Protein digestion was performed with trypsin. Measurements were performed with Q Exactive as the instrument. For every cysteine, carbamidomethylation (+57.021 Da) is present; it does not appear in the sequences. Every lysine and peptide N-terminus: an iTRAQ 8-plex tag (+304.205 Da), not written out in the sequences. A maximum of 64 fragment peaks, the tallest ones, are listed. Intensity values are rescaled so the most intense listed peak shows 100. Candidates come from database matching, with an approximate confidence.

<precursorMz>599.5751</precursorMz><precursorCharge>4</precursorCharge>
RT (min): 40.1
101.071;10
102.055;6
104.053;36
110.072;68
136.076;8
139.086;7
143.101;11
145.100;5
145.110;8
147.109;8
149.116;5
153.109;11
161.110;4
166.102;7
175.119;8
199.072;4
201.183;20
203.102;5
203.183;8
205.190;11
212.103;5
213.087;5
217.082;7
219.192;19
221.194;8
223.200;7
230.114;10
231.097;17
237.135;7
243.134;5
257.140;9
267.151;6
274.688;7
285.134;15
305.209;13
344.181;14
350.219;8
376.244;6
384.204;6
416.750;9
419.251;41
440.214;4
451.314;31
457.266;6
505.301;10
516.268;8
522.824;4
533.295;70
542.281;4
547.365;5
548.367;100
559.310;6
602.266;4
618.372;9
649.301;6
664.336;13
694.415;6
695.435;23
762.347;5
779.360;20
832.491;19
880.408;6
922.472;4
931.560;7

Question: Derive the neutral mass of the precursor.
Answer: 2394.271 Da, i.e. (m/z − 1.00728) × 4.

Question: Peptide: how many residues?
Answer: Residue count: 15.

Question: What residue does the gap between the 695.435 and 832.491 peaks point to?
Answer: The gap is 137.056, which matches histidine (H), residue mass 137.059.

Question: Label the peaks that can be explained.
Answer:
y2: 548.367
b2: 533.295
imm H: 110.072
b1: 419.251
imm M: 104.053
y1: 451.314
y3: 695.435
b4: 779.360
y4: 832.491
int TE: 231.097
int HF: 285.134
int TEI: 344.181
b3: 664.336
tag ion: 305.209
a2: 505.301
int TQ: 230.114
imm Q: 101.071
int HF-CO: 257.140
y4 2+: 416.750
int IVH: 350.219
b2-NH3: 516.268
y5: 931.560
int VH: 237.135
int DT: 217.082
y2 2+: 274.688
y9 2+: 694.415
imm E: 102.055
b5: 880.408
int TE-CO: 203.102
int EI: 243.134
int TE-H2O: 213.087
int TQ-H2O: 212.103
int DT-H2O: 199.072
y6 2+: 522.824

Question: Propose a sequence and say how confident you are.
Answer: NNMDTQTEIIVHFPK, secure, 99%

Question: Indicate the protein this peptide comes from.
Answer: Leukocyte elastase inhibitor (serpinB1, A0A4D6D1K8), residues 262 to 276.

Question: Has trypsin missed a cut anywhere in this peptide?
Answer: Missed cleavages: none.

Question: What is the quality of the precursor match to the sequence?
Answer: The mass error is -4.8 ppm, as the calculated m/z is 599.5779.

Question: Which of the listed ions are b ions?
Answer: b1, b2, b3, b4 and b5.